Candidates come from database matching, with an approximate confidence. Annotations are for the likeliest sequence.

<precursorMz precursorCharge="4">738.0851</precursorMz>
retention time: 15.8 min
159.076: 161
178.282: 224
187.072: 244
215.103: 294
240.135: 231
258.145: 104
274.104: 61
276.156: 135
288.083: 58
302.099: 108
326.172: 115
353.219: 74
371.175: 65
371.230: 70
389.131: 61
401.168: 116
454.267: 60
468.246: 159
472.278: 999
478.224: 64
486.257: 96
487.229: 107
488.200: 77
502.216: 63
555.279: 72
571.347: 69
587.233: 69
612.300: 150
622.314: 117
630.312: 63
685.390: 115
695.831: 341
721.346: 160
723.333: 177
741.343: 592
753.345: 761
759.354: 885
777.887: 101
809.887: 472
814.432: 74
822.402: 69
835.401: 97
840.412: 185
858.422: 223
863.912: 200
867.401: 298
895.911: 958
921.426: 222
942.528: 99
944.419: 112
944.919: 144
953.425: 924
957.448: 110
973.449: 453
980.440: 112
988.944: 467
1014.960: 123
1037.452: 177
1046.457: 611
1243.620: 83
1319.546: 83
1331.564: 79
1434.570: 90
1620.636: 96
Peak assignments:
159.076: int(GE-CO)
187.072: int(GE)
215.103: int(VD)
240.135: b2-H2O
258.145: b2
274.104: int(SGE)
276.156: y2
288.083: int(DGD)
302.099: int(DAD)
326.172: int(PVE)
353.219: b3-H2O
371.175: b7-H2O++
371.230: b3
389.131: int(DSGE)
401.168: int(GEVD)
454.267: y4-H2O
468.246: b4-H2O
472.278: y4
478.224: b9-H2O++
486.257: b4
487.229: b9++
502.216: int(EDKE)
555.279: b5-H2O
571.347: y5
612.300: b6-H2O
622.314: y11++
630.312: b6
685.390: y6
695.831: y12++
721.346: y13-CH4SO++
741.343: b7-H2O
753.345: y13++
759.354: b7
777.887: y14-CH4SO++
809.887: y14++
814.432: y7
835.401: y15-CH4SO++
840.412: b8-H2O
858.422: b8
863.912: y16-CH4SO++
867.401: y15++
895.911: y16++
921.426: y17-CH4SO++
942.528: y8
944.419: y17-H2O++
944.919: y17-NH3++
953.425: y17++
973.449: b9
988.944: y18++
1037.452: y19-H2O++
1046.457: y19++
1243.620: y11
1331.564: b13
Hits: {"EKLDSGEVDADGDIDM(ox)GEDKENVPVEK": 0.99}
Mass error: +1.1 ppm
Explained intensity: 91%
Cleavages seen: 20 of 26
Observed mass: 2948.311 Da
Order not fixed by the main ion series: E1-K2, S5-G6, G17-D19, P24-V25, E26-K27

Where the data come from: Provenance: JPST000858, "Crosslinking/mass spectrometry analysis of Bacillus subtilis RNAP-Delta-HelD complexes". Sulfo-SDA photo-crosslinking, SDS-PAGE band excision, in-gel digestion, StageTip desalting; 10% injected directly, 90% SEC-fractionated (Superdex Peptide); C18 nanoLC, Orbitrap Fusion Lumos DDA, HCD, charge 3-7+. Recorded for this sample: organism: Bacillus subtilis; material: purified RNA polymerase complex; genotype: RNAP from helD and rpoE (delta) deletion strain; treatment: HelD added; extract: SEC-enriched crosslinked peptides; fraction: SEC fraction 5. Protein cleavage by trypsin. Tandem mass spectra were obtained on Orbitrap Fusion Lumos.